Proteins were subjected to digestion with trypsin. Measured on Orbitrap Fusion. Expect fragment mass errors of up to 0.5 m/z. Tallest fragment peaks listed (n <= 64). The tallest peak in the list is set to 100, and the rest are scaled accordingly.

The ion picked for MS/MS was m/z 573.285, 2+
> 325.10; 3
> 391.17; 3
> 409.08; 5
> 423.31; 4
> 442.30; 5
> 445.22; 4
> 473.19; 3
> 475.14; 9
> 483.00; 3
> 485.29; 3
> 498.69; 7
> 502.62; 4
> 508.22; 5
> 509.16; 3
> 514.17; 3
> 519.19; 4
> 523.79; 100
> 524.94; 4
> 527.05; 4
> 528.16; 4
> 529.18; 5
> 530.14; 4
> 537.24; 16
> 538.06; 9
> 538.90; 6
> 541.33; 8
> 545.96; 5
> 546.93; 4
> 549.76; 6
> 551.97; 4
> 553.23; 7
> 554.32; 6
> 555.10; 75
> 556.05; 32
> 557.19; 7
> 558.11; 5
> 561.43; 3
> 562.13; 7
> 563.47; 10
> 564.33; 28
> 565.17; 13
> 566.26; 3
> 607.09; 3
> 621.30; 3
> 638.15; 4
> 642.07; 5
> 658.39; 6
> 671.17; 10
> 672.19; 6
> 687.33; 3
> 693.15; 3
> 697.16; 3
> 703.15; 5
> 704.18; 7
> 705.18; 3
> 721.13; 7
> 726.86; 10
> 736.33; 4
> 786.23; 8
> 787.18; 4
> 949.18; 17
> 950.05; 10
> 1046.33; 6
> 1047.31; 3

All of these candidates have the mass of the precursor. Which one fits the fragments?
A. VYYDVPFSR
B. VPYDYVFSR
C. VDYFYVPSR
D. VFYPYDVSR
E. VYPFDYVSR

VPYDYVFSR (B).

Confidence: firm
Labelled peaks:
mz,ion
391.17,y3-H2O
409.08,y3
475.14,b4 or y7 2+
508.22,y4
523.79,y8 2+
564.33,prec-H2O 2+
638.15,b5
671.17,y5
672.19,y5 M+1
786.23,y6
787.18,y6 M+1
949.18,y7
950.05,y7 M+1
1046.33,y8
1047.31,y8 M+1